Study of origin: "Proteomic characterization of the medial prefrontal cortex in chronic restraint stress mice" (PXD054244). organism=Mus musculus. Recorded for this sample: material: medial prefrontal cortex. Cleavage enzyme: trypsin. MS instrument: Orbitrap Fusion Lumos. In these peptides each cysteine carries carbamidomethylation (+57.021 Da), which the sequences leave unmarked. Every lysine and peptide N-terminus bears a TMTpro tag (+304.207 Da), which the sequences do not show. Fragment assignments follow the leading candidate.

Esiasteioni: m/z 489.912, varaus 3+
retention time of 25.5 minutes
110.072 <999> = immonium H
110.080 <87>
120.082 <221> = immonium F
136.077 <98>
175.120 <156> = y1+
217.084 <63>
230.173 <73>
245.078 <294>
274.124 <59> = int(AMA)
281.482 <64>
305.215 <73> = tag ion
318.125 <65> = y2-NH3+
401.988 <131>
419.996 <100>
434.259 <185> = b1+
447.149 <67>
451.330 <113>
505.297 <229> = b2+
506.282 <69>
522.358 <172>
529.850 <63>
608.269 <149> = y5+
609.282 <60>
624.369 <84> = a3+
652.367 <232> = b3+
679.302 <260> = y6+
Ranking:
1. EAFHAMAACR (99%)
PTMs: only the fixed ones; Molecular formula: C56[13C]7H99N17[15N]2O17S2; Matched intensity: 65%; Cleavages seen: 6 of 9; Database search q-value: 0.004; From protein: Vacuolar fusion protein MON1 homolog B (Mon1b, Q8BMQ8); Taxon: Mus musculus; Stretches of unproven order: M6-C9